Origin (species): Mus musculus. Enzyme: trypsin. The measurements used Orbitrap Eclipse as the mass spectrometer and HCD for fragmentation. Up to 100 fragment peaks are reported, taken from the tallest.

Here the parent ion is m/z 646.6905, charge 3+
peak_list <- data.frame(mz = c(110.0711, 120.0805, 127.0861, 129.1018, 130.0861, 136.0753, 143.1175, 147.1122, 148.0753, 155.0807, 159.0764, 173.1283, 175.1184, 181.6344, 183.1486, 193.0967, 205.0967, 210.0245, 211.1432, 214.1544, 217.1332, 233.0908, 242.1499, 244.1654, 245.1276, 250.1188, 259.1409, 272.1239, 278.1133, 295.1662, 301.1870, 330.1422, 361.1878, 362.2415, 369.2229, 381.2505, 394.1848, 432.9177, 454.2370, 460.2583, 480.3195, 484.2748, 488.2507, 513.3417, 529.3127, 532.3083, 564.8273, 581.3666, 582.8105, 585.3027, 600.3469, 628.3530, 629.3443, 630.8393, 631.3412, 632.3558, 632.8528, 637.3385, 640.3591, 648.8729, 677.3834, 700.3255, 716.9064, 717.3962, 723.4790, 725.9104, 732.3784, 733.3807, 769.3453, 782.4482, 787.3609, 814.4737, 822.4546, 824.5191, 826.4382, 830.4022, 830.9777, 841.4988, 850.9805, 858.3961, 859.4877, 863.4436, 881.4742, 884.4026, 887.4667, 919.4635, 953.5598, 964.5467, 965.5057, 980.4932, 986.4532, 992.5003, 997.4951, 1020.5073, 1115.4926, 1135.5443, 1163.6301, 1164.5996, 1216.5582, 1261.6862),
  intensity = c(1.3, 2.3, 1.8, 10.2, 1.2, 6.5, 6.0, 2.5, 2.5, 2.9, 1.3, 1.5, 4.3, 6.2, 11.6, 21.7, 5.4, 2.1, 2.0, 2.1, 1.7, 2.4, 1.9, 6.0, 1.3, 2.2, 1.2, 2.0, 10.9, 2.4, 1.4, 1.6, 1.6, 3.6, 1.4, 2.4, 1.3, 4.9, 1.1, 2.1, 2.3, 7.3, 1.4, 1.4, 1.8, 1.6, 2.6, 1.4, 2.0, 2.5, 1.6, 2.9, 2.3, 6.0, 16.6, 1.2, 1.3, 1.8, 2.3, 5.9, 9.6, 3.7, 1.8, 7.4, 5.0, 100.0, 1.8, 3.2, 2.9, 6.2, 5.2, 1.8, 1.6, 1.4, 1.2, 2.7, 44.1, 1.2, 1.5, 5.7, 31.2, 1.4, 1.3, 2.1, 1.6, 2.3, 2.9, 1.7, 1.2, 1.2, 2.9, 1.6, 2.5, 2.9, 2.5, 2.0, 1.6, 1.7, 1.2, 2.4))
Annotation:
m/z 175.1184: y1 +R
m/z 814.4737: y8
m/z 529.3127: y10++ +SR
m/z 564.8273: y11++ +A
m/z 600.3469: y12++ +A
m/z 648.8729: y13++ +P
m/z 677.3834: y14++ +G
m/z 725.9104: y15++ +P
m/z 782.4482: y16++ +L
m/z 830.9777: y17++ +P
m/z 859.4877: y18++ +G
m/z 278.1133: b2 +(cam)-YG
m/z 488.2507: b4 +PL
m/z 585.3027: b5 +P
m/z 259.1409: y2-NH3
m/z 953.5598: y9-NH3
m/z 640.3591: y13-NH3++
m/z 716.9064: y15-H2O++
m/z 717.3962: y15-NH3++
m/z 850.9805: y18-NH3++
m/z 863.4436: b9-H2O
m/z 193.0967: a1
m/z 250.1188: a2
m/z 460.2583: a4
m/z 127.0861: GP-CO internal
m/z 155.0807: GP internal
m/z 159.0764: AS internal
m/z 183.1486: PL-CO internal
m/z 211.1432: PL internal
m/z 136.0753: imm(Y)
Leading candidate: (cam)-YGPLPGPAASRPATVGLTR
Confidence in the match: 85%
Mods: carbamidomethylation on the N-terminus
Theoretical neutral mass: 1937.0483 Da
Precursor mass error: +0.7 ppm
Protein: Protein transport protein Sec16A (Sec16a, E9QAT4)
Position in protein: 504-522
Taxon: Mus musculus
Precursor neutral mass: 1937.050 Da